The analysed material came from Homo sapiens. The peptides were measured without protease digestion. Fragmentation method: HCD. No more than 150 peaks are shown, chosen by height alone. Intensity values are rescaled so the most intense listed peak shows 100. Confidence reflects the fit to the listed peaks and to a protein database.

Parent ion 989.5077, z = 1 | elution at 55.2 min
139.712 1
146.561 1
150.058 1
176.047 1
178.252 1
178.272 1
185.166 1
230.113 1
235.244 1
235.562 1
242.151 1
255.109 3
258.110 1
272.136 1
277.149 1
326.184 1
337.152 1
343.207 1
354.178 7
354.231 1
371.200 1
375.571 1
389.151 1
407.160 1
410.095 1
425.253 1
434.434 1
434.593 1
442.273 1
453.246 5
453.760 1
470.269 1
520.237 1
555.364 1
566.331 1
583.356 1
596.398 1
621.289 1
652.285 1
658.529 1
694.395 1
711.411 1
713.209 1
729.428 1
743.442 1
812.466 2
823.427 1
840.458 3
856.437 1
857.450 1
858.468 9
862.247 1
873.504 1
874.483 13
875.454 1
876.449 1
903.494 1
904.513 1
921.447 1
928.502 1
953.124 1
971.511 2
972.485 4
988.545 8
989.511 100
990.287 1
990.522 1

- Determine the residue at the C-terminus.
  It is methionine (M).

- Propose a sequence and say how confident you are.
  DRVVIQEM
ID confidence: 99%

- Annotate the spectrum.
  y1 at 150.058, QE-CO internal at 230.113, IQ internal at 242.151, QE internal at 258.110, b2 at 272.136, a3 at 343.207, b3 at 371.200, y3-H2O at 389.151, y3 at 407.160, b4-NH3 at 453.246, b4 at 470.269, y4 at 520.237, a5 at 555.364, b5-NH3 at 566.331, b5 at 583.356, b6-NH3 at 694.395, b6 at 711.411, a7 at 812.466, b7-NH3 at 823.427, b7 at 840.458, y7-NH3 at 857.450, y7 at 874.483, p-H2O at 971.511, p-NH3 at 972.485, p at 989.511, p isotope at 990.522

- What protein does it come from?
  Replication factor C subunit 3 (RFC3, P40938), residues 104 to 111.

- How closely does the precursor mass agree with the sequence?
  The mass error is -0.8 ppm, as the calculated m/z is 989.5084.

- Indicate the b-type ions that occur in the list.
  b2, b3, b4, b5, b6 and b7.